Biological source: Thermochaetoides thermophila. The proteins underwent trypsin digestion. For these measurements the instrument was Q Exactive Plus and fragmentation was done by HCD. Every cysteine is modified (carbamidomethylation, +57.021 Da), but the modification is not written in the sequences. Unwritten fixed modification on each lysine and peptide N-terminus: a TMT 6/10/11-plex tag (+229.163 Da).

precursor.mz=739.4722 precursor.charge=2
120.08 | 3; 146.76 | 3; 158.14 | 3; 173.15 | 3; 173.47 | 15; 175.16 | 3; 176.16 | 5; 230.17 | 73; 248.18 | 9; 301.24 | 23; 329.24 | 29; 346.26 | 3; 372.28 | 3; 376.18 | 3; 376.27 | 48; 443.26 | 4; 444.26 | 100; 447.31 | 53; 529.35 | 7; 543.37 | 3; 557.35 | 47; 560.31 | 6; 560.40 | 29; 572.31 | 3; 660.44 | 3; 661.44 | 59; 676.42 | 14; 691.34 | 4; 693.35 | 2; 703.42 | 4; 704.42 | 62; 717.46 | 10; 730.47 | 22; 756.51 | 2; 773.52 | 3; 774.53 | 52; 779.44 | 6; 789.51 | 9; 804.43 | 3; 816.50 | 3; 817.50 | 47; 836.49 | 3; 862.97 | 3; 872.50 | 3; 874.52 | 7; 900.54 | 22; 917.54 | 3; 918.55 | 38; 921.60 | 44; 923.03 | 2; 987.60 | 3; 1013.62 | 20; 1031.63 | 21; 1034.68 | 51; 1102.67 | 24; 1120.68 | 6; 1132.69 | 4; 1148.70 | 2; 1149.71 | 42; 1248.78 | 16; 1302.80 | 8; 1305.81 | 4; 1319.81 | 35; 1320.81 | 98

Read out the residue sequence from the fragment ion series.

A precursor at m/z 739.4722 with charge 2+ means a neutral mass of 1476.930 Da.

y series read C-terminus first; origin at water plus a proton (19.018):
y1 376.27: +357.25 = K(+229.16)
y2 447.31: +71.04 = A
y3 560.40: +113.09 = L/I
y4 661.44: +101.04 = T
y5 774.53: +113.09 = L/I
y6 921.60: +147.07 = F
y7 1034.68: +113.08 = L/I
y8 1149.71: +115.03 = D
From the last y ion to the whole peptide (MH+): 328.23 = V with the terminal +229.16

b ladder as read from the N-terminus, with a proton (1.007) as the base:
b1 329.24: +328.23 = V with the terminal +229.16
b2 444.26: +115.02 = D
b3 557.35: +113.09 = L/I
b4 704.42: +147.07 = F
b5 817.50: +113.08 = L/I
b6 918.55: +101.05 = T
b7 1031.63: +113.08 = L/I
b8 1102.67: +71.04 = A
MH+ - H2O - last b ion: 357.26 = K(+229.16)

The matched peptide reads VDLFLTIAK and has a calculated mass of 1476.932 Da. The ladders do not distinguish L from I.

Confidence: 99%
Marked peaks: 120.08 (imm F), 230.17 (cleaved tag), 301.24 (a1), 329.24 (b1), 376.18 (internal DLF), 376.27 (y1), 444.26 (b2), 447.31 (y2), 529.35 (a3), 543.37 (y3-17), 557.35 (b3), 560.40 (y3), 661.44 (y4), 676.42 (a4), 704.42 (b4), 730.47 (p-18(2+)), 756.51 (y5-18), 774.53 (y5), 789.51 (a5), 817.50 (b5), 900.54 (b6-18), 918.55 (b6), 921.60 (y6), 1013.62 (b7-18), 1031.63 (b7), 1034.68 (y7), 1102.67 (b8), 1149.71 (y8)